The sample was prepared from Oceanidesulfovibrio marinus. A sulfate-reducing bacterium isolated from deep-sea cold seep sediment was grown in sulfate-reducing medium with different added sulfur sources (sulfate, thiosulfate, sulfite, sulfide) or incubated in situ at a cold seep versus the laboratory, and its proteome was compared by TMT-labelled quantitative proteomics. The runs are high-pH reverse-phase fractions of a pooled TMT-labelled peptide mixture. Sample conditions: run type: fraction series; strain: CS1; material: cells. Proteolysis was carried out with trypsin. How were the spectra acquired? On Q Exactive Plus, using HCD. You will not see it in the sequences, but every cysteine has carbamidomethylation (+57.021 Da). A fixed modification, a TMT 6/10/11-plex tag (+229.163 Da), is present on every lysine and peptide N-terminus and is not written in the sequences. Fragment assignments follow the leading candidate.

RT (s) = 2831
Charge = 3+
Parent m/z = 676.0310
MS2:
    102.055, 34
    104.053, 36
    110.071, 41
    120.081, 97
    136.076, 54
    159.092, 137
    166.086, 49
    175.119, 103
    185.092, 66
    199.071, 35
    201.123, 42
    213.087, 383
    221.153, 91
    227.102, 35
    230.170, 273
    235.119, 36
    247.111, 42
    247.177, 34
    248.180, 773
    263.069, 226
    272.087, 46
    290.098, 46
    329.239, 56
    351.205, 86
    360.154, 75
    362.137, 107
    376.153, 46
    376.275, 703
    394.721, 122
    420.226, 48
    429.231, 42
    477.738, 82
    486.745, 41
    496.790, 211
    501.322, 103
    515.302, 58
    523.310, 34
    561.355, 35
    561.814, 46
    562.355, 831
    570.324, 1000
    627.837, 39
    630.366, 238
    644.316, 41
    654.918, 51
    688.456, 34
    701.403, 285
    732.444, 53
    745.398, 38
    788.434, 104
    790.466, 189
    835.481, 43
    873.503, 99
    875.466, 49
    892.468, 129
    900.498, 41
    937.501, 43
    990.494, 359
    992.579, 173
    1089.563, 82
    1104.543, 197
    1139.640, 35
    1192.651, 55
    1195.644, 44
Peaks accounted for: 376.275 -> y(1), 562.355 -> y(2), 790.466 -> y(4), 937.501 -> y(5), 501.322 -> b(3), 630.366 -> b(4), 701.403 -> b(5), 788.434 -> b(6), 875.466 -> b(7), 990.494 -> b(8), 1089.563 -> b(9), 873.503 -> y(5)-CH4SO, 272.087 -> int. SSD-H2O, 290.098 -> int. SSD, 362.137 -> int. DVM[Oxidation], 376.153 -> int. M[Oxidation]DL, 102.055 -> Imm-E, 104.053 -> Imm-M, 159.092 -> Imm-W, 230.170 -> cleaved tag
Suggested sequence: SLAEASSDVM[Oxidation]DLWK
Est. probability: 90%
Intensity explained: 43%; Backbone bonds with an ion: 10 of 13; Measured neutral mass: 2025.071 Da; Order taken from the database: S1-A3, D11-L12